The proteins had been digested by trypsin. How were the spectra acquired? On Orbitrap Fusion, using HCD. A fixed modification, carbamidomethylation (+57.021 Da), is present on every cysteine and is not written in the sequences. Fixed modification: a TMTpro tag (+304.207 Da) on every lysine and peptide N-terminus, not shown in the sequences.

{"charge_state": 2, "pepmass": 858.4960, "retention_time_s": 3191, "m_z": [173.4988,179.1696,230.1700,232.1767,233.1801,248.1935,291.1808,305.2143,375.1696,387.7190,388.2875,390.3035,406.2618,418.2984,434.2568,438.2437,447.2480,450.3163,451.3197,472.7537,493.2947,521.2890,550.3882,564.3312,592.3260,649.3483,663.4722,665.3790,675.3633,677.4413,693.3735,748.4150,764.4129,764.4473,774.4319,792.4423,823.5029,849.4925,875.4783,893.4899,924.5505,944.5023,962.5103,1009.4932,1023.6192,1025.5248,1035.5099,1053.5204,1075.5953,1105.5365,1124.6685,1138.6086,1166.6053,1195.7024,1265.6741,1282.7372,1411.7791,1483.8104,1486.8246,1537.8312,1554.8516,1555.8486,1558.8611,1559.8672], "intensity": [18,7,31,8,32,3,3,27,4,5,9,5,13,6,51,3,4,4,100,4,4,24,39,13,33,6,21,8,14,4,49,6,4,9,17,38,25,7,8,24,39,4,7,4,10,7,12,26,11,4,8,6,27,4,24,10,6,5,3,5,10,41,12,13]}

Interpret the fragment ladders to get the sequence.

Given a precursor m/z of 858.4960 and a charge of 2+, the neutral mass equals 1714.977 Da.

We read the y series from the C-terminus, starting from water plus a proton (19.018):
y1 451.3197: +432.3019 = K(+304.21)
y2 550.3882: +99.0685 = V
y3 663.4722: +113.0840 = L/I
y4 823.5029: +160.0307 = C(+57.02)
y5 924.5505: +101.0476 = T
y6 1023.6192: +99.0687 = V
y7 1124.6685: +101.0493 = T
y8 1195.7024: +71.0339 = A
y9 1282.7372: +87.0348 = S
Gap between the last y ion and the whole peptide (MH+): 433.25 = E with the terminal +304.21

b series, reading in from the N-terminus, initial value a proton (1.007):
b1 434.2568: +433.2495 = E with the terminal +304.21
b2 521.2890: +87.0322 = S
b3 592.3260: +71.0370 = A
b4 693.3735: +101.0475 = T
b5 792.4423: +99.0688 = V
b6 893.4899: +101.0476 = T
b7 1053.5204: +160.0305 = C(+57.02)
b8 1166.6053: +113.0849 = L/I
b9 1265.6741: +99.0688 = V
Remainder from the last b ion to MH+ minus water: 432.30 = K(+304.21)

We match the spectrum to ESATVTCLVK, calculated mass 1714.978 Da. Caveat: nothing in these steps tells L from I.

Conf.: 0.99
Explained peaks:
451.3197	y1
550.3882	y2
663.4722	y3
823.5029	y4
924.5505	y5
1023.6192	y6
1124.6685	y7
1195.7024	y8
1282.7372	y9
434.2568	b1
521.2890	b2
592.3260	b3
693.3735	b4
792.4423	b5
893.4899	b6
1053.5204	b7
1166.6053	b8
1265.6741	b9
675.3633	b4-H2O
774.4319	b5-H2O
875.4783	b6-H2O
1035.5099	b7-H2O
406.2618	a1
493.2947	a2
564.3312	a3
665.3790	a4
764.4473	a5
1025.5248	a7
1138.6086	a8
849.4925	prec-H2O++
375.1696	int(TCL)
305.2143	whole tag